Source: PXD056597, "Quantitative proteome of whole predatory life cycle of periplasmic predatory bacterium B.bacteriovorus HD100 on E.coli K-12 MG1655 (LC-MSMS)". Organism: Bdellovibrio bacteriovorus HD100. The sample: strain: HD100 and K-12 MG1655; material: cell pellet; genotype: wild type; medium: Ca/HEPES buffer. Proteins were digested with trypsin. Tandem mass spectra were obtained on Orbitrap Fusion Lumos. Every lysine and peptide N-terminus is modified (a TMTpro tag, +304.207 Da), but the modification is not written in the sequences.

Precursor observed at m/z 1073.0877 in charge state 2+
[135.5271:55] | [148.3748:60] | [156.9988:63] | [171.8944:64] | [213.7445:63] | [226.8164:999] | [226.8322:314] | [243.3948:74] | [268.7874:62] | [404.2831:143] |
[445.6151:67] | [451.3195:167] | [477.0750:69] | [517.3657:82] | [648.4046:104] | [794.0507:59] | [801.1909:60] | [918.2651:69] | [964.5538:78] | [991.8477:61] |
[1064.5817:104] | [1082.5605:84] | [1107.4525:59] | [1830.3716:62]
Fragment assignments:
| m/z | ion |
|---|---|
| 404.2831 | b1 |
| 451.3195 | y1 |
| 517.3657 | b2 |
| 648.4046 | b3 |
| 964.5538 | b6 |
| 1064.5817 | parent-NH3²⁺ |
| 1082.5605 | y7 |
Assignment: VIMTTNVSDENSVK, 90%
Precursor error: -1.7 ppm; Matched intensity: 25%; Species: Bdellovibrio bacteriovorus